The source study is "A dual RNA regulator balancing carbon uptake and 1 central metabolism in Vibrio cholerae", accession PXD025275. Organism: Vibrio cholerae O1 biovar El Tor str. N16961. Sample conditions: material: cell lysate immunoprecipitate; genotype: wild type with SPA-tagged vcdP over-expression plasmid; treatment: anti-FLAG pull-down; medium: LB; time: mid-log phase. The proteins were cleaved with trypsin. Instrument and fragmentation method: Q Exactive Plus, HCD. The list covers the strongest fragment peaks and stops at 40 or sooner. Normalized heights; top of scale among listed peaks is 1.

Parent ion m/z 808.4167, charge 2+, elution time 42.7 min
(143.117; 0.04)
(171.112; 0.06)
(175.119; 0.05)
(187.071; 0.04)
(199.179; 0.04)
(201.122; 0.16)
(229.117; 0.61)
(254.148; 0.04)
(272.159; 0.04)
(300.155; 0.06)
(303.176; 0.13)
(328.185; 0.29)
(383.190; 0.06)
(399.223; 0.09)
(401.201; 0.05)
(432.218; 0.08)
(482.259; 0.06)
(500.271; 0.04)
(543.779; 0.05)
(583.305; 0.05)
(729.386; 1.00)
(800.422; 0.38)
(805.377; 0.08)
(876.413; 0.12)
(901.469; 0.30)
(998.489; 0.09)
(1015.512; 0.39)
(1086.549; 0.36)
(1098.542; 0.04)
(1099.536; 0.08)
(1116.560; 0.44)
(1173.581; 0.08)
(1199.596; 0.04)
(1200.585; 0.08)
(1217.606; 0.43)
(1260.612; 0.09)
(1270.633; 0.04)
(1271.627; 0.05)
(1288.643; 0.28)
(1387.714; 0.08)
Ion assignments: 175.119 -> y1 +R; 303.176 -> y2 +Q; 432.218 -> y3 +E; 729.386 -> y6 +PSL; 800.422 -> y7 +A; 901.469 -> y8 +T; 1015.512 -> y9 +N; 1116.560 -> y10 +T; 1217.606 -> y11 +T; 1288.643 -> y12 +A; 1387.714 -> y13 +V; 229.117 -> b2 +VE; 328.185 -> b3 +V; 399.223 -> b4 +A; 500.271 -> b5 +T; 998.489 -> y9-NH3; 1098.542 -> y10-H2O; 1099.536 -> y10-NH3; 1199.596 -> y11-H2O; 1200.585 -> y11-NH3; 1270.633 -> y12-H2O; 1271.627 -> y12-NH3; 482.259 -> b5-H2O; 583.305 -> b6-H2O; 201.122 -> a2; 143.117 -> internal-VA-CO; 171.112 -> internal-VA; 254.148 -> internal-VAT-H2O; 272.159 -> internal-VAT; 300.155 -> internal-EVA; 401.201 -> internal-EVAT
Rank 1: VEVATTNTAPSLEQR
Chance of being right: 99%
Modifications: none; Molecular formula: C67H114N20O26; Calculated monoisotopic mass: 1614.8213 Da; Precursor mass error: -1.5 ppm; Share of listed intensity explained: 86%; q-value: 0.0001; Organism: Vibrio cholerae